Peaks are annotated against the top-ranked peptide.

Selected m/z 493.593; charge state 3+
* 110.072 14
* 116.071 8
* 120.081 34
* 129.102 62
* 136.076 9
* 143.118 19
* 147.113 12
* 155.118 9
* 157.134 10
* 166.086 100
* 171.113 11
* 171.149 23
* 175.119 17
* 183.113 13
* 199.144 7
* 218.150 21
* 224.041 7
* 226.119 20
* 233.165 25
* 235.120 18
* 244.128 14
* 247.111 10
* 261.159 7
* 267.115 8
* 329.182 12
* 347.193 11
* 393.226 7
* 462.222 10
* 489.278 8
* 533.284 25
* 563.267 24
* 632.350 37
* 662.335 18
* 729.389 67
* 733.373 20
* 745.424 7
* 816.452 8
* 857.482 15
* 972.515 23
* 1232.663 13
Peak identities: 175.12 (y1), 489.28 (y4), 729.39 (y6), 857.48 (y7), 972.52 (y8), 1232.66 (y10), 247.11 (b2), 183.11 (b2-CH4SO), 120.08 (Imm-F)
Sequences that fit:
* VM(ox)FIDKPE(me)NLSR (0.90)
PTMs: oxidation on M2 and methylation on E8
Calculated mass: 1477.7599 Da
Share of listed intensity explained: 26%
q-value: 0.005
Protein: Putative phosphatase YxeH (yxeH, P54947)
Location: 153-164
Protein's organism: Bacillus subtilis
Observed mass: 1477.757 Da
Order taken from the database: V1-M2, F3-I4, P7-E8, N9-S11

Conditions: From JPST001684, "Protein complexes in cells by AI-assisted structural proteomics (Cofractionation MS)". This one is from Bacillus subtilis subsp. subtilis str. 168. Experimental condition: strain: 168. Cleaved with trypsin. For these measurements the instrument was Q Exactive.